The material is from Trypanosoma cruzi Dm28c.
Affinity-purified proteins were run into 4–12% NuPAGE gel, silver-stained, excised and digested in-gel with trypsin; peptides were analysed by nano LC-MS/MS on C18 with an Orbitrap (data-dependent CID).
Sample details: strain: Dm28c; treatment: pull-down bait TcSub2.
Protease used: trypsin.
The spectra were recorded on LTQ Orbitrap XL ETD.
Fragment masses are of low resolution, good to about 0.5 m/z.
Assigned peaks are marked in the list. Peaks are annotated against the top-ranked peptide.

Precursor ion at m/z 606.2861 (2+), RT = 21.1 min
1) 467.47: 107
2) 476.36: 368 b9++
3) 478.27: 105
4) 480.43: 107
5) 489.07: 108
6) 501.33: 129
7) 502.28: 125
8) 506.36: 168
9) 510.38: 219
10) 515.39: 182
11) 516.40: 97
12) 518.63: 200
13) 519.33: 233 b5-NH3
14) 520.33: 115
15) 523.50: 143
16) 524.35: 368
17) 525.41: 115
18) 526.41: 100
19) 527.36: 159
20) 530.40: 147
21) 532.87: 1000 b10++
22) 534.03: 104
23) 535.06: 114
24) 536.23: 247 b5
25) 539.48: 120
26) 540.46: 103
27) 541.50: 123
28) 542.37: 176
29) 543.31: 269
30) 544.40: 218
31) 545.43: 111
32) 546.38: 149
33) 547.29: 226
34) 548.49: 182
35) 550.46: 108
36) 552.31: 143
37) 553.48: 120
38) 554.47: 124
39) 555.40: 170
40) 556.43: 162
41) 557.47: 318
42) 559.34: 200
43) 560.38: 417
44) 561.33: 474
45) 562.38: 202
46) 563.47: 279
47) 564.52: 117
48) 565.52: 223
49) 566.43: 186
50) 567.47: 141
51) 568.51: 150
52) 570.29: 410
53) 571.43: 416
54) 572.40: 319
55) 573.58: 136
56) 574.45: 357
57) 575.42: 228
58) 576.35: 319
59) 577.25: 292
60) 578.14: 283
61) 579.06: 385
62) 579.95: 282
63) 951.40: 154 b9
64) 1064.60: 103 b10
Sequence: KHAAQANDDLE
Confidence: probable
Close rivals: nothing close
Formula: C49H78N16O20 | Theoretical neutral mass: 1210.5578 Da | Mass error: -0.2 ppm | Intensity explained: 15% | Cleavages seen: 3 of 10 | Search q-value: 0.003 | Precursor neutral mass: 1210.558 Da | Residues the ladder does not order: K1-Q5, A6-D9